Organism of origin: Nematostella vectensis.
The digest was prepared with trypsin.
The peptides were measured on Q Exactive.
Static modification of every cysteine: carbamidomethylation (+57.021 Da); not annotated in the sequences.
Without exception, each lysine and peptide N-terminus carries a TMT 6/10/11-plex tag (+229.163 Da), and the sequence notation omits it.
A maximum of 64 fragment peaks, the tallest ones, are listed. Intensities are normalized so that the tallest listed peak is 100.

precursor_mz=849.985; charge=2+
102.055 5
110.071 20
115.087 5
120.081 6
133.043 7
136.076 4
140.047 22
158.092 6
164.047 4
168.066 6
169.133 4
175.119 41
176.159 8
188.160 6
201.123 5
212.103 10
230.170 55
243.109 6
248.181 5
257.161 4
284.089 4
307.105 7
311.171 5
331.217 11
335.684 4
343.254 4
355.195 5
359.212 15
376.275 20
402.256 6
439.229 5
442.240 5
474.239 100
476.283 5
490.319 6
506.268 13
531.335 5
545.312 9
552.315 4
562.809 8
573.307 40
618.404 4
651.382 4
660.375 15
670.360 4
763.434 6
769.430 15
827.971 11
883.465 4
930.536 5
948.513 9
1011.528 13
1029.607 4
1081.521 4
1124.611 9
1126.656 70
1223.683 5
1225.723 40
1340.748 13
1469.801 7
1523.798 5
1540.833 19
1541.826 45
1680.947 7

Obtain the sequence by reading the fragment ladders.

Taking the precursor at m/z 849.985 with its charge of 2+, we get a neutral mass of 1697.955 Da.

y ladder (C-terminus first), start = water + proton (19.018):
y1 175.119: +156.101 = R
y ion 476.283: +301.164 = a gap that this step does not resolve
y ion 930.536: +454.253 = a gap that this step does not resolve
y ion 1029.607: +99.071 = V
y ion 1126.656: +97.049 = P
y ion 1225.723: +99.067 = V
y ion 1340.748: +115.025 = D
From the last y ion to the whole peptide (MH+): 358.21 = E with the terminal +229.16

b fragments, read from the N-terminus, starting with one proton (1.007):
b1 359.212: +358.205 = E with the terminal +229.16
b2 474.239: +115.027 = D
b3 573.307: +99.068 = V
b4 670.360: +97.053 = P
b5 769.430: +99.070 = V
b6 883.465: +114.035 = N
b7 1011.528: +128.063 = Q
b8 1124.611: +113.083 = L/I
b9 1223.683: +99.072 = V

That gives EDVPVNQLV(301.164 Da)R; these steps do not settle the rest. Leu and Ile weigh the same, so both are written L.

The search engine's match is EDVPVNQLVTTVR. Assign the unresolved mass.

301.164 = TTV (calculated 301.164)
Peptide mass: 1697.951 Da (calculated).

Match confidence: 99%
Peak assignments:
* 175.119 = y1+ +R
* 476.283 = y4+ +TTV
* 930.536 = y8+
* 1029.607 = y9+ +V
* 1126.656 = y10+ +P
* 1225.723 = y11+ +V
* 1340.748 = y12+ +D
* 359.212 = b1+ +E
* 474.239 = b2+ +D
* 573.307 = b3+ +V
* 670.360 = b4+ +P
* 769.430 = b5+ +V
* 883.465 = b6+ +N
* 1011.528 = b7+ +Q
* 1124.611 = b8+ +L
* 1223.683 = b9+ +V
* 158.092 = y1-NH3+
* 257.161 = y2-NH3+
* 331.217 = a1+
* 545.312 = a3+
* 201.123 = internal VT
* 243.109 = internal NQ
* 311.171 = internal PVN
* 439.229 = internal PVNQ
* 552.315 = internal PVNQL
* 651.382 = internal PVNQLV
* 102.055 = imm(E)
* 230.170 = whole tag